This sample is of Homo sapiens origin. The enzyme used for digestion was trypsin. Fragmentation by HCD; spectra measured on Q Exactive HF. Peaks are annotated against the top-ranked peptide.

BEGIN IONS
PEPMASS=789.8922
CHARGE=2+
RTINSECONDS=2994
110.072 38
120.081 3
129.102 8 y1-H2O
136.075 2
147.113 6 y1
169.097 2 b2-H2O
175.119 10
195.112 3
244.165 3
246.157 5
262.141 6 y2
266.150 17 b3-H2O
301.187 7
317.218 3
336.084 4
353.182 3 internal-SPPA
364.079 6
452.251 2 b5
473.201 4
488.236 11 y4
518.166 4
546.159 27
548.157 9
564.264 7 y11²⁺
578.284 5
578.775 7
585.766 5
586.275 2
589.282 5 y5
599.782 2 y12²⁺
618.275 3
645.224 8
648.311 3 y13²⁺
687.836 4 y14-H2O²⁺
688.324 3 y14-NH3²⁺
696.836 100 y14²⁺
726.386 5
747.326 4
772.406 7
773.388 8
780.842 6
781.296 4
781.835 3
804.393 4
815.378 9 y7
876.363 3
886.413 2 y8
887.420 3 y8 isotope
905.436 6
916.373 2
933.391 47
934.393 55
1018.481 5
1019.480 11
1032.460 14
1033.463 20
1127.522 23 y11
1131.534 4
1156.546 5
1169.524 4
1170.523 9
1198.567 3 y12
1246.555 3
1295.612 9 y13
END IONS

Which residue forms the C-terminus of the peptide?
Residue: lysine (K).

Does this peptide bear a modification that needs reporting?
Modifications to report: none.

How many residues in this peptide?
16 residues.

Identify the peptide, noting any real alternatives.
  VSPPAPGSAPETPEDK (confidence 0.99)

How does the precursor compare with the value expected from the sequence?
The error is +7.9 ppm, given a calculated m/z of 789.8859.

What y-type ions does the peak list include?
y1, y2, y4, y5, y7, y8, y11, y12, y13 and y14.